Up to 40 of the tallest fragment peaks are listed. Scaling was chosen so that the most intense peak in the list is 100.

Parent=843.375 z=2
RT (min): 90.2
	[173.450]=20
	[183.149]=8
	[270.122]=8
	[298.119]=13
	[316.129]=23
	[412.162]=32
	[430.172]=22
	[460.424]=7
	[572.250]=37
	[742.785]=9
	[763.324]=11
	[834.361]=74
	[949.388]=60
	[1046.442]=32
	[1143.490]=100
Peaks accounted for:
- 298.119: b2-H2O
- 316.129: b2
- 412.162: b3-H2O
- 430.172: b3
- 572.250: y10++
- 763.324: y6
- 834.361: y7
- 949.388: y8
- 1046.442: y9
- 1143.490: y10
ID: EWNLPPN(+0.98)APAC(+57.02)MER (prob. 99%)
Chemical formula: C72H108N20O23S2
Theoretical neutral mass: 1684.7338 Da
Bond coverage: 7 of 13
Protein match: Methylosome protein WDR77 (WDR77, Q9BQA1)
Protein's organism: Homo sapiens
Measured neutral mass: 1684.735 Da
Order not fixed by the main ion series: E1-W2, P9-R14

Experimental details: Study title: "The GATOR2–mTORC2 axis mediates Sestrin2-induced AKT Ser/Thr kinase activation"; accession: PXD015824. Source organism: Homo sapiens. The sample: strain: HepG2; material: cell lysate; extract: anti-Flag pull-down; time: 24 h after adenovirus. Proteolysis was carried out with trypsin. The fragmentation method was HCD, and the measurements were made on Orbitrap Fusion.